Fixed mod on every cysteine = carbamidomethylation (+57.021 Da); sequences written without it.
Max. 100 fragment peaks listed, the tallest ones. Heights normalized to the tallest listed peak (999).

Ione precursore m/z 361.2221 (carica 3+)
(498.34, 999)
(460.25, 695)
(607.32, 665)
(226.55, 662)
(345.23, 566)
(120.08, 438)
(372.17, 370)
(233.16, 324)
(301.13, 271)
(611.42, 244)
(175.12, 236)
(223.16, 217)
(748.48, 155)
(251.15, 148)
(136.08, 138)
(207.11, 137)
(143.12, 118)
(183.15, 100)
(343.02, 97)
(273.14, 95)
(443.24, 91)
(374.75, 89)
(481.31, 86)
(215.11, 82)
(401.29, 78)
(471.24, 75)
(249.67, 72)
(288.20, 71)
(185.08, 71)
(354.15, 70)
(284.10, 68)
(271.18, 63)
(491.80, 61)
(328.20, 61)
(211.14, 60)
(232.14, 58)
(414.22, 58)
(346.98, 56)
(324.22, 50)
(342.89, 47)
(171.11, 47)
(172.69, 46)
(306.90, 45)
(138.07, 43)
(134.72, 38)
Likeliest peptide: VAYHIPIIR 99%
Formula: C52H84N14O11 | Monoisotopic mass: 1080.6444 Da | Explained intensity: 37% | Bonds covered: 8 of 8
Peak identities:
- y1, 175.12
- y2, 288.20
- y3, 401.29
- y4, 498.34
- y4^2, 249.67
- y5, 611.42
- y6, 748.48
- y6^2, 374.75
- y8^2, 491.80
- y8^3, 328.20
- b2, 171.11
- b4, 471.24
- y2-NH3, 271.18
- y4-NH3, 481.31
- a2, 143.12
- internal-AYH, 372.17
- internal-YHI, 414.22
- Y immonium, 136.08

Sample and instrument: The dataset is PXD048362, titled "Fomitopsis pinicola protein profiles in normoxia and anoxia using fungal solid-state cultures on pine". Taxon: Fomitopsis pinicola. Protein digestion was performed with trypsin. For these measurements the instrument was Orbitrap Exploris 480.